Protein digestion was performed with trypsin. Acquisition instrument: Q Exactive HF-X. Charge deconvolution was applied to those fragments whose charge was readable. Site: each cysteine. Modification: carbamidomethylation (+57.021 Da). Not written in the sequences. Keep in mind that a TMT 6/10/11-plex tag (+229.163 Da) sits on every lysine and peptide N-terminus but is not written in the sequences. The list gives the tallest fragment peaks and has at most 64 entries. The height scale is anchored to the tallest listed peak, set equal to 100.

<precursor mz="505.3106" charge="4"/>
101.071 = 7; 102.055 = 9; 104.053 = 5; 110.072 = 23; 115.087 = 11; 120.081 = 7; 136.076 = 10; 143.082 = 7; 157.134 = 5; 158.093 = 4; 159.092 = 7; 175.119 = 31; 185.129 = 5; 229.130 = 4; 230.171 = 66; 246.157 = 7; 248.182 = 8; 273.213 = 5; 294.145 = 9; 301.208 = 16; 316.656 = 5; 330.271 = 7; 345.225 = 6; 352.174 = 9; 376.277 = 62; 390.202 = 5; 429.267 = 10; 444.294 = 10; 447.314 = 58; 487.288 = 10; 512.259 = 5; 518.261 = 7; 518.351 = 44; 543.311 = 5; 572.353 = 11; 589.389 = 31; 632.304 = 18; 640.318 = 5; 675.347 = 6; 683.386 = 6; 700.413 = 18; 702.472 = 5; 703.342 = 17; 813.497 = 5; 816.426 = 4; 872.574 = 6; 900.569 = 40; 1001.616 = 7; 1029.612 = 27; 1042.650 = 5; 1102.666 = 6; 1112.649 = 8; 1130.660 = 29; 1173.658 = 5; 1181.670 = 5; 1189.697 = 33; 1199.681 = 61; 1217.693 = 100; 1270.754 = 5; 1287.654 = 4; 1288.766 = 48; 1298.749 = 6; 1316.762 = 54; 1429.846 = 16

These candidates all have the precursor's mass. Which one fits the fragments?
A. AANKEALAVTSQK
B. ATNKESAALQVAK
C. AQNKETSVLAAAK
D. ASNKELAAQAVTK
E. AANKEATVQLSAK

Answer: C

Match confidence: near certain
Annotation: 376.277: y1; 447.314: y2; 518.351: y3; 589.389: y4; 702.472: y5; 301.208: b1; 429.267: b2; 543.311: b3; 900.569: b4; 1029.612: b5; 1130.660: b6; 1217.693: b7; 1316.762: b8; 1429.846: b9; 1112.649: b6-H2O; 1199.681: b7-H2O; 1298.749: b8-H2O; 273.213: a1; 872.574: a4; 1001.616: a5; 1102.666: a6; 1189.697: a7; 1288.766: a8; 115.087: int. AA-CO; 143.082: int. AA; 157.134: int. LA-CO; 185.129: int. LA; 101.071: immonium Q; 102.055: immonium E; 230.171: cleaved tag